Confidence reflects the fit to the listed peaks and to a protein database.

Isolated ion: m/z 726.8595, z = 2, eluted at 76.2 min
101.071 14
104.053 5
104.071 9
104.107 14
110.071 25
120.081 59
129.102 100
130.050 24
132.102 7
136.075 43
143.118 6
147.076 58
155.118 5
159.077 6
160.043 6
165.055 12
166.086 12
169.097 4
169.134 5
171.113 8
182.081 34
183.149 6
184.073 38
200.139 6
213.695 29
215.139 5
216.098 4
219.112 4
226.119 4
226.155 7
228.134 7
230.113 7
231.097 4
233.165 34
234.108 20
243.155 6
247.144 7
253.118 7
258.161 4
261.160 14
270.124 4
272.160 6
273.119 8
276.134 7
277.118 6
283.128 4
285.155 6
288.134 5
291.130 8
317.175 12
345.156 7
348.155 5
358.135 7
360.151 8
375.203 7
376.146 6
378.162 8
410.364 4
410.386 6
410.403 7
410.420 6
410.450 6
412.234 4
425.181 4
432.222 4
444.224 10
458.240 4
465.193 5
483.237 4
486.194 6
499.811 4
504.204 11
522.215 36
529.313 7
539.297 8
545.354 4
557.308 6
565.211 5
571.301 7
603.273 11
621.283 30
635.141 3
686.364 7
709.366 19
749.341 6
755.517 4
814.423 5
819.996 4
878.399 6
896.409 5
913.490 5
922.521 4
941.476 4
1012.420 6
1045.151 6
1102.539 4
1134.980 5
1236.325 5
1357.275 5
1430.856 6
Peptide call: LGTWVFQVGSSGSQ
Assignment confidence: 0.99
Theoretical neutral mass: 1451.7045 Da
Intensity explained: 38%
Bonds covered: 12 of 13
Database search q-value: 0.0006
Protein match: Dipeptidyl peptidase 1 (CTSC, P53634)
Species: Homo sapiens
Order not fixed by the main ion series: L1-G2
Marked peaks: imm(F) 120.08 | y1 147.08 | y6 522.22 | y7 621.28 | y1-NH3 130.05 | y2 234.11 | imm(Q) 101.07 | y6-H2O 504.20 | y7-H2O 603.27 | internal GTWV 444.22 | y3-H2O 273.12 | y4 378.16 | b2 171.11 | y3 291.13 | y4-H2O 360.15 | b5-H2O 539.30 | b6-H2O 686.36 | internal VFQ 375.20 | internal GTW 345.16 | a5 529.31 | y8 749.34 | b5 557.31 | b3 272.16 | a2 143.12 | internal QVG 285.16 | y9-H2O 878.40 | b8-H2O 913.49 | y5 465.19 | y9 896.41 | b7-H2O 814.42 | b4 458.24 | y2-H2O 216.10 | internal FQVG 432.22

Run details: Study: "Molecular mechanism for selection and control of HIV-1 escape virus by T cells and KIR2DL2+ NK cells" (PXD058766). The study's record names Homo sapiens and Human immunodeficiency virus 1. No protease was added before measurement. Acquisition was done on Q Exactive HF.